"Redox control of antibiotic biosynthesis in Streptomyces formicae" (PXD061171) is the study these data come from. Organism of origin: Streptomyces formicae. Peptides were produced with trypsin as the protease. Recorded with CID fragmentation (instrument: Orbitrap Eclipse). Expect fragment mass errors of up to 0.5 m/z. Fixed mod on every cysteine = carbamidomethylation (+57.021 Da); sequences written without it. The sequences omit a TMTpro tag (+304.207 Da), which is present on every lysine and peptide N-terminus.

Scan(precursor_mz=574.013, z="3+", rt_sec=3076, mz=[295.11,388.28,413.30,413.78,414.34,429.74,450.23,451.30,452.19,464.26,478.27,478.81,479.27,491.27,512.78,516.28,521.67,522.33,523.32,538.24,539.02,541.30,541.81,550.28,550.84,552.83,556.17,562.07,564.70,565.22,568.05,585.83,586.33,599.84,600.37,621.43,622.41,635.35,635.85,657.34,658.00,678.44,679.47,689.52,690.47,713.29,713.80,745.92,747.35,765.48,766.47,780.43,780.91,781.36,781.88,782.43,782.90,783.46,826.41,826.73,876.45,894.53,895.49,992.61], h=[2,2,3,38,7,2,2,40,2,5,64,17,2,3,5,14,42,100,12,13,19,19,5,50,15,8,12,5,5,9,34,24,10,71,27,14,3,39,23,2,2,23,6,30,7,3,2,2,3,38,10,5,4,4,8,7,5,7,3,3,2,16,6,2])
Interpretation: TVAIHESGVAK
Match confidence: firm, 99%
Close rivals: none found
Modified residues: only the fixed ones
Molecular formula: C64[13C]14H132N16[15N]4O22
Matched intensity: 70%
Cleavages seen: 7 of 10
Protein match: Protein translocase subunit SecA (secA, A0A291Q9L4)
Protein positions: 270-280
Observed mass: 1719.017 Da
Order not shown by the fragments: T1-I4
Fragment ions:
- y(2), 522.33
- b(9) 2+, 599.84
- b(6) 2+, 478.27
- b(8) 2+, 550.28
- b(7) 2+, 521.67
- y(1), 451.30
- b(10) 2+, 635.35
- b(5) 2+, 413.78
- y(5), 765.48
- parent-H2O 3+, 568.05
- b(4), 689.52
- y(4), 678.44
- b(8)-H2O 2+, 541.30
- y(6), 894.53
- y(3), 621.43
- y(7) 2+, 516.28
- y(2) isotope, 523.32
- y(5) isotope, 766.47
- b(4) isotope, 690.47
- y(4) isotope, 679.47
- y(6) isotope, 895.49
- y(3) isotope, 622.41
- y(1) isotope, 452.19